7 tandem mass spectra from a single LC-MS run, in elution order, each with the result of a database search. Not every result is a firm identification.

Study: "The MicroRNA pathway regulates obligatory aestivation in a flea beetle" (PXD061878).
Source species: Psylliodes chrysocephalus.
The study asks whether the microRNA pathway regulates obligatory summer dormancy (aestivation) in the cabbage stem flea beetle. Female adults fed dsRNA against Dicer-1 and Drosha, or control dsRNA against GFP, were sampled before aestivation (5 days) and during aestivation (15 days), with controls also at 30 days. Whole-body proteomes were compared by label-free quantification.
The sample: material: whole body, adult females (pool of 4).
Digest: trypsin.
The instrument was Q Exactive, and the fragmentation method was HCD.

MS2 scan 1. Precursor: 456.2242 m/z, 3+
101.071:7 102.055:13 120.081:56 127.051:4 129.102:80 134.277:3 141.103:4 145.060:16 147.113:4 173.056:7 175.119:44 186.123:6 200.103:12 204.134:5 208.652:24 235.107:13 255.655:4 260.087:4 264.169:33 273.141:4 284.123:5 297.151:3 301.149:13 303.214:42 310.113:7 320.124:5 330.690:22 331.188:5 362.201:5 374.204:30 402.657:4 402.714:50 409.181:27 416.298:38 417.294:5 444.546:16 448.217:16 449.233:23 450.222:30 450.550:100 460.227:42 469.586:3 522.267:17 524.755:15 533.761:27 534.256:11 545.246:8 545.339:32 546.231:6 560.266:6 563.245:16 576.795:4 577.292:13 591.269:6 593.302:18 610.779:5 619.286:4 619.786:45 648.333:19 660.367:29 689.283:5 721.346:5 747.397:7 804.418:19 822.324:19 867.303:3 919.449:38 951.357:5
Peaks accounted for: 175.12 y1 | 303.21 y2 | 416.30 y3 | 208.65 y3++ | 545.34 y4 | 660.37 y5 | 330.69 y5++ | 747.40 y6 | 374.20 y6++ | 804.42 y7 | 402.71 y7++ | 919.45 y8 | 460.23 y8++ | 533.76 y9++ | 591.27 y10++ | 619.79 y11++ | 186.12 b2 | 301.15 b3 | 448.22 b4 | 563.25 b5 | 822.32 b8 | 951.36 b9 | 264.17 y4-H2O++ | 524.76 y9-H2O++ | 610.78 y11-H2O++ | 284.12 b3-NH3 | 689.28 b7-H2O | 402.66 b8-H2O++ | 450.22 precursor-H2O+++ | 450.55 precursor-NH3+++ | 127.05 int(GS-H2O) | 145.06 int(GS) | 173.06 int(GD) | 260.09 int(N(+0.98)GS) | 320.12 int(GDF) | 102.06 imm E | 120.08 imm F
Top hit: KGDFN(+0.98)GSDEIKR
Estimated confidence: near certain, 99%
Close rivals: none
Mods: deamidation on N5
Protein match: Uncharacterized protein (PSYICH_LOCUS7881, A0A9P0G9J8)
Species: Psylliodes chrysocephalus
Neutral mass: 1365.651 Da

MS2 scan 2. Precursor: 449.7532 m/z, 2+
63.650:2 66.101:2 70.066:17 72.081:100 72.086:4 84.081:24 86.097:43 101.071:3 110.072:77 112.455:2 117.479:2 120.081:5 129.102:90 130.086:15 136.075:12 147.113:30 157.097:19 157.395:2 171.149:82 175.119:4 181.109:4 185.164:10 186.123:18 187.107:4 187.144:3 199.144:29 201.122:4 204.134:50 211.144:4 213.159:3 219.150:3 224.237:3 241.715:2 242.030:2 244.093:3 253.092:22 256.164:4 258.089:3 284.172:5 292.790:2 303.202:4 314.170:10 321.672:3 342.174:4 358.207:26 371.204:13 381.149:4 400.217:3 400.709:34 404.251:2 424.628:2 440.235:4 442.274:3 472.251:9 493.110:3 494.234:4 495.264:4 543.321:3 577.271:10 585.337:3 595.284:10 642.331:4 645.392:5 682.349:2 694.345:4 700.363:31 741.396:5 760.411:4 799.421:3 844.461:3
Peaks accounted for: 147.11 y1 | 284.17 y2 | 371.20 y3 | 472.25 y4 | 585.34 y5 | 700.36 y6 | 799.42 y7 | 400.22 y7++ | 199.14 b2 | 314.17 b3 | 129.10 y1-H2O | 130.09 y1-NH3 | 682.35 y6-H2O | 342.17 y6-NH3++ | 171.15 a2 | 72.08 imm V | 84.08 imm K-NH3 | 86.10 imm L/I | 110.07 imm H
Top hit: VVDITSHK
Estimated confidence: near certain, 99%
Close rivals: none
Mods: none
Protein match: Paramyosin (PSYICH_LOCUS13448, A0A9P0GES1)
Species: Psylliodes chrysocephalus
Neutral mass: 897.492 Da

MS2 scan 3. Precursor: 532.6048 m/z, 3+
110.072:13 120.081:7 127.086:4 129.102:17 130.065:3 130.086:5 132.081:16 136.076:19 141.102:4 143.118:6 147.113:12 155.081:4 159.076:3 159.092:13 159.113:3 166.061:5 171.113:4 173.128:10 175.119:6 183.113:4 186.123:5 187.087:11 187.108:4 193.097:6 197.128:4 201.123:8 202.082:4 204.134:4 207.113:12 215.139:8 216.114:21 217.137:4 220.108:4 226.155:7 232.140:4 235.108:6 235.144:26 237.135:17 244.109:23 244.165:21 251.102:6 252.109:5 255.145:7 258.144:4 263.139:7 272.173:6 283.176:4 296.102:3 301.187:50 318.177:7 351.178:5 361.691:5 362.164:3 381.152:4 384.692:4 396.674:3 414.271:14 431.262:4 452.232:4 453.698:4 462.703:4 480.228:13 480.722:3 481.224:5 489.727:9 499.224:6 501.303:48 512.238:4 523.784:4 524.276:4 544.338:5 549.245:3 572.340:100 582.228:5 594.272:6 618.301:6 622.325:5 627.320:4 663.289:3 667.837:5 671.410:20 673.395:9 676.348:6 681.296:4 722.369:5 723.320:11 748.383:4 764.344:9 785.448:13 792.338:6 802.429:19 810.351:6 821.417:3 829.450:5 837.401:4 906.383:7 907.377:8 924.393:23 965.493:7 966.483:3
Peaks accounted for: 147.11 y1 | 244.17 y2 | 301.19 y3 | 414.27 y4 | 501.30 y5 | 572.34 y6 | 671.41 y7 | 785.45 y8 | 676.35 y13++ | 244.11 b2 | 480.23 b4 | 594.27 b5 | 723.32 b6 | 362.16 b6++ | 810.35 b7 | 924.39 b8 | 462.70 b8++ | 512.24 b9++ | 129.10 y1-H2O | 130.09 y1-NH3 | 226.16 y2-H2O | 283.18 y3-H2O | 618.30 y12-NH3++ | 667.84 y13-NH3++ | 792.34 b7-H2O | 396.67 b7-H2O++ | 906.38 b8-H2O | 907.38 b8-NH3 | 453.70 b8-H2O++ | 216.11 a2 | 127.09 int(GP-CO) | 143.12 int(VA-CO) | 155.08 int(GP) | 159.08 int(AS) | 171.11 int(VA) | 173.13 int(SI-CO) | 183.11 int(SI-H2O) | 201.12 int(SI) | 202.08 int(SN) | 237.14 int(VH) | 252.11 int(HN) | 258.14 int(VAS) | 351.18 int(VHN) | 381.15 int(HNE) | 110.07 imm H | 159.09 imm W
Top hit: GWVHNESNVASIGPK via the M+1 peak
Estimated confidence: near certain, 99%
Close rivals: none
Mods: none
Protein match: NADH-ubiquinone oxidoreductase 75 kDa subunit, mitochondrial (PSYICH_LOCUS8781, A0A9P0D0V9)
Species: Psylliodes chrysocephalus
Neutral mass: 1594.793 Da (M+1 peak)

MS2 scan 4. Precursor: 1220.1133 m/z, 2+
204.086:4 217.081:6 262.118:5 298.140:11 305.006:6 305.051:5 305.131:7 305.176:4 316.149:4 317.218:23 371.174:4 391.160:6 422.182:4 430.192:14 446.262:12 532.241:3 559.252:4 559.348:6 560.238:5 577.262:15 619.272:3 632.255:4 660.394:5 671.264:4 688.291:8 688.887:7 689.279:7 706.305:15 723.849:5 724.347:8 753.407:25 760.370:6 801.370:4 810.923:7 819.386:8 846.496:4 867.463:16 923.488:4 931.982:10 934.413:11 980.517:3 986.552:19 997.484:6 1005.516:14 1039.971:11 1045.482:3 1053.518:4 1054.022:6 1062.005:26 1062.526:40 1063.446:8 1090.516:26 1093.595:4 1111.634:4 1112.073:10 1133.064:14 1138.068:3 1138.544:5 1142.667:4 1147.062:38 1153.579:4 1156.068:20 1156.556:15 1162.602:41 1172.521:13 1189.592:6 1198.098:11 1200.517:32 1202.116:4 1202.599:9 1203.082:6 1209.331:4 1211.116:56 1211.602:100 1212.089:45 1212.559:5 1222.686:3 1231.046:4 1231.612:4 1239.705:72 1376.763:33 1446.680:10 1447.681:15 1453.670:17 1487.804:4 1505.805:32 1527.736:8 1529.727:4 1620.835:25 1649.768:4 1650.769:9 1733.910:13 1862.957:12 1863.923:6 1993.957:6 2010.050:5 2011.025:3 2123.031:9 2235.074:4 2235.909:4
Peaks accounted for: none
Top hit: no peptide assigned
Neutral mass: 2438.212 Da

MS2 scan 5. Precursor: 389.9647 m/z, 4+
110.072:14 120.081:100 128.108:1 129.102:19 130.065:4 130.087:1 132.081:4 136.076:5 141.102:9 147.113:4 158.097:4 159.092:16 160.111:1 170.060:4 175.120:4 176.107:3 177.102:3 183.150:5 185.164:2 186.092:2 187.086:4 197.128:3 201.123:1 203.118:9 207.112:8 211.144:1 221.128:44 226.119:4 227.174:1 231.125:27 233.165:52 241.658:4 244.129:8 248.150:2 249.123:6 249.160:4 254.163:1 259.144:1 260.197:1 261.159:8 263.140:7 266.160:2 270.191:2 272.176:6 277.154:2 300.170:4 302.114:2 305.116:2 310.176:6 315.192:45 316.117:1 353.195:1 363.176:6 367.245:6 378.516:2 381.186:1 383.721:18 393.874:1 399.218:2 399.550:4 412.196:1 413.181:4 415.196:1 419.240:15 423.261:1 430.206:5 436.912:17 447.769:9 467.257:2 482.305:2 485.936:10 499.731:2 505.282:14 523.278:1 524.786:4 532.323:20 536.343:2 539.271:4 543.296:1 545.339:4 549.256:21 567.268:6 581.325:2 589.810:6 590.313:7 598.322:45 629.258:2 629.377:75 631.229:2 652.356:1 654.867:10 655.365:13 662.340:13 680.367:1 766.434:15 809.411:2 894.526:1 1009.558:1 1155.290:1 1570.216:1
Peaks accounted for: 263.14 y2 | 419.24 y3 | 532.32 y4 | 629.38 y5 | 315.19 y5++ | 766.43 y6 | 383.72 y6++ | 894.53 y7 | 447.77 y7++ | 1009.56 y8 | 505.28 y8++ | 598.32 y9++ | 399.22 y9+++ | 654.87 y10++ | 436.91 y10+++ | 485.94 y11+++ | 249.12 b2 | 589.81 y9-NH3++ | 221.13 a2 | 183.15 int(PI-CO) | 211.14 int(PI) | 233.17 int(FL-CO) | 244.13 int(DK) | 254.16 int(RP) | 261.16 int(FL) | 266.16 int(KH) | 270.19 int(IR) | 272.18 int(LW-CO) | 300.17 int(LW) | 302.11 int(WD) | 367.25 int(PIR) | 381.19 int(DKH) | 415.20 int(LWD) | 430.21 int(WDK) | 543.30 int(LWDK) | 567.27 int(WDKH) | 110.07 imm H | 120.08 imm F | 159.09 imm W | 590.31 y9-NH3++ M+1 | 655.37 y10++ M+1
Top hit: TFLWDKHPIRPF
Estimated confidence: near certain, 99%
Close rivals: none
Mods: none
Protein match: Myofilin (PSYICH_LOCUS15409, A0A9P0D7X3)
Species: Psylliodes chrysocephalus
Neutral mass: 1555.830 Da

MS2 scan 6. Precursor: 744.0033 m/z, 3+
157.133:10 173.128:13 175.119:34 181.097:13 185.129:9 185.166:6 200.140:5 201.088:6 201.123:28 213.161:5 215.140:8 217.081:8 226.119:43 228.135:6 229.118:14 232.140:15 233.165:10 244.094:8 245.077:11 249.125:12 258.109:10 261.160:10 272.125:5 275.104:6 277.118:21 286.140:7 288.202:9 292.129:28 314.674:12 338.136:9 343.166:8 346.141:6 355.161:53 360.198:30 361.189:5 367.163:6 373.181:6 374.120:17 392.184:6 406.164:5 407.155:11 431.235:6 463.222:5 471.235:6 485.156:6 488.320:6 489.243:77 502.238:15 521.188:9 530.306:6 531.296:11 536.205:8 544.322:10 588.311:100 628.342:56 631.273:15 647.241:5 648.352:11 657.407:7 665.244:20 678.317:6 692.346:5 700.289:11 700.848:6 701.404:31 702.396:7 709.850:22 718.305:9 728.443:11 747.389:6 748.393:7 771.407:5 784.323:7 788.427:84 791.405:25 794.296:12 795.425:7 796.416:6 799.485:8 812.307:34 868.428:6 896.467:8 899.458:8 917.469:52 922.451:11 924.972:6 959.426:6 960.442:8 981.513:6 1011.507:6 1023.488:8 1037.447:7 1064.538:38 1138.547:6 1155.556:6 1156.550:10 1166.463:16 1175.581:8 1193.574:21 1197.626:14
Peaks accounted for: 175.12 y1 | 232.14 y2 | 360.20 y3 | 489.24 y4 | 588.31 y5 | 701.40 y6 | 788.43 y7 | 917.47 y8 | 1064.54 y9 | 1193.57 y10 | 709.85 y12++ | 292.13 b2 | 407.16 b3 | 536.21 b4 | 665.24 b5 | 812.31 b6 | 1166.46 b9 | 471.24 y4-H2O | 771.41 y7-NH3 | 899.46 y8-H2O | 1175.58 y10-H2O | 700.85 y12-H2O++ | 275.10 b2-NH3 | 794.30 b6-H2O | 173.13 int(SL-CO) | 185.17 int(LV-CO) | 201.12 int(SL) | 213.16 int(LV) | 217.08 int(ES) | 226.12 int(PQ) | 229.12 int(VE) | 244.09 int(QN(+0.98)) | 245.08 int(N(+0.98)E) | 249.13 int(EF-CO) | 258.11 int(QE) | 277.12 int(EF) | 355.16 int(PQE) | 374.12 int(N(+0.98)EE) | 406.16 int(EEF) | 521.19 int(N(+0.98)EEF) | 631.27 int(PQEFE) | 718.31 int(PQEFES)
Top hit: YQN(+0.98)EEFPQEFESLVEQGR
Estimated confidence: near certain, 98%
Close rivals: none
Mods: deamidation on N3
Protein match: Uncharacterized protein (PSYICH_LOCUS1702, A0A9P0CBI3)
Species: Psylliodes chrysocephalus
Neutral mass: 2228.988 Da

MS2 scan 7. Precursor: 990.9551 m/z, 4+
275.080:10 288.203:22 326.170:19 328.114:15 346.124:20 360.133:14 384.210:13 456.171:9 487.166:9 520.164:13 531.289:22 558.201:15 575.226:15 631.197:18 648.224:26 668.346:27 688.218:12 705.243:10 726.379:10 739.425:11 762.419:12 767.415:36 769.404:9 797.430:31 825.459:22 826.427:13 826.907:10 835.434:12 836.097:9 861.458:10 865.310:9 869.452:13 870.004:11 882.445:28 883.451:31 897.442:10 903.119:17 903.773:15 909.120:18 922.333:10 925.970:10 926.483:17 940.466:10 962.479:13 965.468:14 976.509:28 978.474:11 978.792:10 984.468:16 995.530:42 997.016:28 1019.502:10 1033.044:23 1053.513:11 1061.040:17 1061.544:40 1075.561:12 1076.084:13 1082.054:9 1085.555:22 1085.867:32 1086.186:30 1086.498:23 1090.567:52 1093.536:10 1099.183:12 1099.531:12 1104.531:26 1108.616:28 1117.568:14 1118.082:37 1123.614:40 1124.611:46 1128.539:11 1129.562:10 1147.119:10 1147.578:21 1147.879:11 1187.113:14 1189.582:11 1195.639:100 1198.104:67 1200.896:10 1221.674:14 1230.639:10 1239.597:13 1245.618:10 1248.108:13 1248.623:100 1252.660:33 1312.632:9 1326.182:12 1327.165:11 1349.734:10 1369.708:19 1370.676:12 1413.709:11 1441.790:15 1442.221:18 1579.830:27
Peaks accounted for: 288.20 y2 | 531.29 y4 | 668.35 y5 | 767.42 y6 | 384.21 y6++ | 882.45 y7 | 995.53 y8 | 1108.62 y9 | 1221.67 y10 | 1349.73 y11 | 739.43 y12++ | 861.46 y14++ | 925.97 y15++ | 976.51 y16++ | 1033.04 y17++ | 1090.57 y18++ | 1147.12 y19++ | 1195.64 y20++ | 797.43 y20+++ | 1252.66 y21++ | 835.43 y21+++ | 1326.18 y22++ | 1369.71 y23++ | 1104.53 y29+++ | 360.13 b3 | 520.16 b4 | 648.22 b6 | 705.24 b7 | 326.17 y5-NH3++ | 1082.05 y18-NH3++ | 1187.11 y20-NH3++ | 631.20 b6-NH3 | 688.22 b7-NH3 | 883.45 y7 M+1
Top hit: NMNC(+57.02)GAGPDC(+57.02)GSSFNPIDLTEEDKQLILDVHNELR via the M+2 peak
Estimated confidence: very likely, 90%
Close rivals: NMNC(+57.02)GAGPDC(+57.02)GSSFN(+0.98)PIDLTEEDKQLILDVHNELR via the M+1 peak, long shot, 5%
The 1 Da shift has two readings: isotope or deamidation.
Mods: carbamidomethylation on C4 and carbamidomethylation on C10
Protein match: SCP domain-containing protein (PSYICH_LOCUS13419, A0A9P0D3R2)
Species: Psylliodes chrysocephalus
Neutral mass: 3959.791 Da (M+2 peak)